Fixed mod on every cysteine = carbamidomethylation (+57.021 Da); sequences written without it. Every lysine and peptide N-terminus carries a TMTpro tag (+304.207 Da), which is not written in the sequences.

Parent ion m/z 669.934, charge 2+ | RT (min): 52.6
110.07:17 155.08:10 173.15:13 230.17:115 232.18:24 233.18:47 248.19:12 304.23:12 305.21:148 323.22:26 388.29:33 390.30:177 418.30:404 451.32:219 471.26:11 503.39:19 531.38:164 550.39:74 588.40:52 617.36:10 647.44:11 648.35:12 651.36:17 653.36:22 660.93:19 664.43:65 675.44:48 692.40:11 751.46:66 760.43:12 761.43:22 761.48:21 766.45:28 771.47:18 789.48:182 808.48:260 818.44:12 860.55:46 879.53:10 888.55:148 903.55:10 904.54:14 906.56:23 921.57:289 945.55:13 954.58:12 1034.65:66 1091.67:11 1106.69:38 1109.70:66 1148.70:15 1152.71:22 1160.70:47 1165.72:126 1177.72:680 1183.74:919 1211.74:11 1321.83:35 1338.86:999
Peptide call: IIGSNVK, 99%
Modifications: only the fixed ones
Molecular formula: C48[13C]14H109N11[15N]4O16
Intensity explained: 57%
Observed mass: 1337.853 Da
Order taken from the database: none
Peak labels: 451.32: y1 +K; 550.39: y2 +V; 664.43: y3 +N; 751.46: y4 +S; 808.48: y5 +G; 921.57: y6 +I; 418.30: b1 +I; 531.38: b2 +I; 588.40: b3 +G; 675.44: b4 +S; 789.48: b5 +N; 888.55: b6 +V; 903.55: y6-H2O; 904.54: y6-NH3; 771.47: b5-H2O; 390.30: a1; 503.39: a2; 647.44: a4; 761.48: a5; 860.55: a6; 660.93: precursor-H2O^2; 1338.86: precursor; 305.21: whole tag

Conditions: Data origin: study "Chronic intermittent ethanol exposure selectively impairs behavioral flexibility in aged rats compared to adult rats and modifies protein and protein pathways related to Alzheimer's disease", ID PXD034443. The sample was obtained from Rattus norvegicus. Sample conditions: material: hippocampus; time: young adult (8 weeks old at start); tmt mix: ethanol gavage and water gavage rats; fraction: 17. The sample was digested using trypsin. Data acquired on Q Exactive HF.